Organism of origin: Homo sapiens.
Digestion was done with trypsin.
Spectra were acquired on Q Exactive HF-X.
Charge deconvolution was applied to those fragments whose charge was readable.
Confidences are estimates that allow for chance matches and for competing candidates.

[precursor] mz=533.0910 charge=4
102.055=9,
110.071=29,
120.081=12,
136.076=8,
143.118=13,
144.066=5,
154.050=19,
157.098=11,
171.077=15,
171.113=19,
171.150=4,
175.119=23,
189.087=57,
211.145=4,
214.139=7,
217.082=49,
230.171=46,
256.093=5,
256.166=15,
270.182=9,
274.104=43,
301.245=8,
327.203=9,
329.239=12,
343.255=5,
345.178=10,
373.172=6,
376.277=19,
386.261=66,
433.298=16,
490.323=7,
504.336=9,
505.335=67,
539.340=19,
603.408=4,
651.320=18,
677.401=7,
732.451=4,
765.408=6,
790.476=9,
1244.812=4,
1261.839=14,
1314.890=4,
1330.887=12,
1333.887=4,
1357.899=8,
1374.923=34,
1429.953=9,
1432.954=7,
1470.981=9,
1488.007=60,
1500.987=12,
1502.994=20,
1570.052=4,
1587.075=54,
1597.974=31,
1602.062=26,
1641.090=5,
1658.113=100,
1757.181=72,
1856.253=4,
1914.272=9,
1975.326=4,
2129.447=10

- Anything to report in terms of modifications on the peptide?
  Yes. Modification entry: a TMT 6/10/11-plex tag on K11 and a TMT 6/10/11-plex tag on K12.

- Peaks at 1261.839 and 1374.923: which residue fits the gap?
  A residue mass of 113.084, that of leucine or isoleucine (L/I), matches the observed gap of 113.084.

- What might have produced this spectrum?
  SEGVVAVLLTK(+229.16)K(+229.16)SLAR
ID confidence: 0.99
Other contenders: none close

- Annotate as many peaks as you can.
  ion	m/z
E immonium	102.055
int. VA-CO	143.118
int. GV	157.098
int. VA	171.113
y1	175.119
a2	189.087
b2	217.082
intact tag	230.171
b3-H2O	256.093
int. GVV	256.166
int. VVA	270.182
b3	274.104
int. GVVA	327.203
a4	345.178
b4	373.172
y7-NH3	1244.812
y7	1261.839
y8-NH3	1357.899
y8	1374.923
y9-NH3	1470.981
y9	1488.007
y10-NH3	1570.052
y10	1587.075
y11-NH3	1641.090
y11	1658.113
y12	1757.181
y13	1856.253

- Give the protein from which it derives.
  Fatty acid synthase (FASN, P49327), residues 225 to 240.

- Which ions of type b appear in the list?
  b2, b3 and b4.